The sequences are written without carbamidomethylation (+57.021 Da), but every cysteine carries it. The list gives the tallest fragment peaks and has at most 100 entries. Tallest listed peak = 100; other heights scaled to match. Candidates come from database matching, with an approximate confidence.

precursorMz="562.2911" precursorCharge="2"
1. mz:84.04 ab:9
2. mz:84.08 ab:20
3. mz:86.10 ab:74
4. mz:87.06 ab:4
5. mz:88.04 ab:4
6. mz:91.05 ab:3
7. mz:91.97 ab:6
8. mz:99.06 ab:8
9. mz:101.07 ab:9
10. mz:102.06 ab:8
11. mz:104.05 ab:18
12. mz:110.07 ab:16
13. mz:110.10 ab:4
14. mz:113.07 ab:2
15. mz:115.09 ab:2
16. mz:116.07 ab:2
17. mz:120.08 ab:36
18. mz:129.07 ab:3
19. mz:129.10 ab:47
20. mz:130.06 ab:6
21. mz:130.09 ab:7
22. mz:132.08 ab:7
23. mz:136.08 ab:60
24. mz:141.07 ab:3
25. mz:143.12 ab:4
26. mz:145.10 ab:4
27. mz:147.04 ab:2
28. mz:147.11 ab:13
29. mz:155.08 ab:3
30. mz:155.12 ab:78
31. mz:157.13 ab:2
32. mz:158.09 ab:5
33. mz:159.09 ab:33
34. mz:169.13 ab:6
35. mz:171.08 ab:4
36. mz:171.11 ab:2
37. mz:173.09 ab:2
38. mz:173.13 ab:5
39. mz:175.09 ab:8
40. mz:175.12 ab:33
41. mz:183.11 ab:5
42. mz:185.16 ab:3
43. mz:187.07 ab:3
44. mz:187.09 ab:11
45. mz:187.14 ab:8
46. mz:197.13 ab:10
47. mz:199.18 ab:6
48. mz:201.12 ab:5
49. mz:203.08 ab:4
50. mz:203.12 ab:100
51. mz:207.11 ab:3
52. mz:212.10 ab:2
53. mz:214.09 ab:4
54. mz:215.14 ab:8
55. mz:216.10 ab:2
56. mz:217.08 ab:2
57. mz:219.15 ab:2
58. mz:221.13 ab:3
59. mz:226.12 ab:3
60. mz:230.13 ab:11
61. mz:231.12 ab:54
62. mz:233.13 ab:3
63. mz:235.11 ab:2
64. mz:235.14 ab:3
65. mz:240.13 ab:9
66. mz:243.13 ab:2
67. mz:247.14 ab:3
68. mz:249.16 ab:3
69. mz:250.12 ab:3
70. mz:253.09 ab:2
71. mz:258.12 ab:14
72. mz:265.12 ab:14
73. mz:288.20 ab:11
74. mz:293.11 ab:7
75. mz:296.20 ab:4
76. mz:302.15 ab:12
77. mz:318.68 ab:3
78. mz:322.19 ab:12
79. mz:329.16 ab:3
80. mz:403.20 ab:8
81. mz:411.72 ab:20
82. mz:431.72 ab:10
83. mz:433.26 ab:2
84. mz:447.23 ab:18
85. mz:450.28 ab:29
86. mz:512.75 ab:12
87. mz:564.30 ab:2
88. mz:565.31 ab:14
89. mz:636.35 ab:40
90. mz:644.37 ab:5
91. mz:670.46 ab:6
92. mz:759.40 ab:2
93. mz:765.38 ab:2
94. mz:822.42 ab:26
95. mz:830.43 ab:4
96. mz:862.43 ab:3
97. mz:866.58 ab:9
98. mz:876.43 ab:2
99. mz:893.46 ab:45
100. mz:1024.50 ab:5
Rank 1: VMAWADKFR
Probability: 99%
Modifications: none
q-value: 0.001
From protein: Pyruvate, phosphate dikinase (DW654_04345, A0A3R6GND9)
Residues: 527-535
Neutral mass: 1122.568 Da
Ions assigned: 175.12 y1, 322.19 y2, 450.28 y3, 565.31 y4, 636.35 y5, 318.68 y5^2+, 822.42 y6, 411.72 y6^2+, 893.46 y7, 447.23 y7^2+, 1024.50 y8, 512.75 y8^2+, 231.12 b2, 302.15 b3, 158.09 y1-17, 433.26 y3-17, 403.20 y6-17^2+, 876.43 y7-17, 203.12 a2, 175.09 int. MA-28, 187.07 int. AD, 203.08 int. MA, 230.13 int. AW-28, 258.12 int. AW, 329.16 int. AWA, 84.08 immonium K-17, 88.04 immonium D, 104.05 immonium M, 120.08 immonium F, 159.09 immonium W

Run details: Proteins were subjected to digestion with trypsin. The peptide ions were fragmented by HCD; the mass spectrometer was Q Exactive.